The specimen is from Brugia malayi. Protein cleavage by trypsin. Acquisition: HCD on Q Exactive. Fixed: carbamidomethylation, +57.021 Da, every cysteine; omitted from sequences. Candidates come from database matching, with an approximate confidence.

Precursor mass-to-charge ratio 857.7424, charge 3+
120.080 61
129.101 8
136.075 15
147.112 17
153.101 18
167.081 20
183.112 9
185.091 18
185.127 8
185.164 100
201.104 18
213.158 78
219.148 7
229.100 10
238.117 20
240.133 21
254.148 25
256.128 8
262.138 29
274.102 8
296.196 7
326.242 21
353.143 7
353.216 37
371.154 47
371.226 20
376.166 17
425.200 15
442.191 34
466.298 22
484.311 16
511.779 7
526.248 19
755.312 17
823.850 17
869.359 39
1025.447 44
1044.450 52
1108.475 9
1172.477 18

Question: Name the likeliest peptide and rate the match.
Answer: VIISAPSADAPMFVM[+15.9949]GVNNDTYDK
Confidence in the match: 98%

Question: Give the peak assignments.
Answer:
185.164  a2
213.158  b2
120.080  imm(F)
1044.450  y19++
371.154  PSAD internal
1025.447  y9
869.359  y7
442.191  PSADA internal
262.138  y2
466.298  b5-H2O
326.242  b3
238.117  SAP-H2O internal
167.081  PS-H2O internal
526.248  y4
201.104  PM-CO internal
185.091  PS internal
1172.477  y10
823.850  y14++
376.166  PMF internal
147.112  y1
755.312  y6
484.311  b5
136.075  imm(Y)
425.200  y3
229.100  PM internal
274.102  SAD internal
256.128  SAP internal
129.101  y1-H2O

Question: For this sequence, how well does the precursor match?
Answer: Against the calculated m/z of 857.7417, the error is +0.8 ppm.

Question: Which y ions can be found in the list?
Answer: y1, y2, y3, y4, y6, y7, y9, y10, y14 and y19.

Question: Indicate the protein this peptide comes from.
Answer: Glyceraldehyde-3-phosphate dehydrogenase (Bm5699, A0A0J9XXM8), residues 152 to 175; the same sequence is also encoded elsewhere (other genes: 1).